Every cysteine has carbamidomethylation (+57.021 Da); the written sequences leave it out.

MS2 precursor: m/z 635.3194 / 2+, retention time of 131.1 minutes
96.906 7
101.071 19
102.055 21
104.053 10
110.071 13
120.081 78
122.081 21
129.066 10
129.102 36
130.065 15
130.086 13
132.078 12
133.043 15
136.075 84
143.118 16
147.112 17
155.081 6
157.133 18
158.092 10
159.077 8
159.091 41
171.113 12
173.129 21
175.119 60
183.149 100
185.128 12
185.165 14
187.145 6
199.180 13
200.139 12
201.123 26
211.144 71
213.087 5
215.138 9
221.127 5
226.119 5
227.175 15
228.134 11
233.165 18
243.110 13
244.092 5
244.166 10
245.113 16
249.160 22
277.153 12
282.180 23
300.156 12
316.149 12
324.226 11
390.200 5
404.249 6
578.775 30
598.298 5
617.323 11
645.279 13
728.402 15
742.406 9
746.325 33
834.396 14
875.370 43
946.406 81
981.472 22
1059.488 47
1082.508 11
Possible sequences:
1) LPLAETYCFR: 99%
Mods: only the fixed ones | Calculated mass: 1268.6223 Da | Precursor mass error: +1.5 ppm | Explained intensity: 55% | Bond coverage: 7 of 9 | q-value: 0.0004 | Observed mass: 1268.624 Da | Order not fixed by the main ion series: Y7-F9
Identified fragments: 183.149 = a2, 136.075 = immonium Y, 946.406 = y7, 120.081 = immonium F, 211.144 = b2, 175.119 = y1, 1059.488 = y8, 875.370 = y6, 746.325 = y5, 578.775 = y9++, 282.180 = int(PLA), 102.055 = immonium E, 157.133 = int(LA-CO), 133.043 = immonium C(cam), 645.279 = y4, 185.128 = int(LA), 324.226 = b3, 158.092 = y1-NH3

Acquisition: Organism(s): Phormidium sp. OSCR. Protease for the digest: trypsin. Spectra from Q Exactive, fragmentation method HCD.